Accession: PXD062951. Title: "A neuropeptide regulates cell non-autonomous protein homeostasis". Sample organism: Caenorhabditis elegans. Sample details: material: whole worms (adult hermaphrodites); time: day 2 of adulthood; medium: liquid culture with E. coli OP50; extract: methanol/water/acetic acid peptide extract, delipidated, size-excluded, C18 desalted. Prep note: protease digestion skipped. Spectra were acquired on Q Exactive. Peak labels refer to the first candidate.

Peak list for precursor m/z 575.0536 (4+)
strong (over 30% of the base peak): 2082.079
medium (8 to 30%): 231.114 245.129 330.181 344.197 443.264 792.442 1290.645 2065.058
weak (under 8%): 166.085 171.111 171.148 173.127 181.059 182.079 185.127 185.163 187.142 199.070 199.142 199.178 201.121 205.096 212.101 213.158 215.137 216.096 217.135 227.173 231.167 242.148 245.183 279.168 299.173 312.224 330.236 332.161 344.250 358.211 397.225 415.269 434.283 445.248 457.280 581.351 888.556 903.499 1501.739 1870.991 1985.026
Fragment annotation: {"199.070": "b2-NH3", "205.096": "int. FG", "212.101": "int. PN", "216.096": "b2", "434.283": "y3", "581.351": "y4", "792.442": "y6", "1290.645": "y12-NH3", "1870.991": "y16", "1985.026": "y17", "2065.058": "y18-NH3", "2082.079": "y18"}
Possible sequences:
* SQPNFLRFGKASGDPNFLRF-[-0.9840] (prob. 0.90)
Elemental formula: C106H157N31O27
Monoisotopic mass: 2296.1865 Da
Error: -0.5 ppm
Backbone bonds with an ion: 6 of 19
Species: Caenorhabditis elegans
Observed mass: 2296.185 Da
Order not shown by the fragments: S1-Q2, F5-D14, P15-N16, L18-F20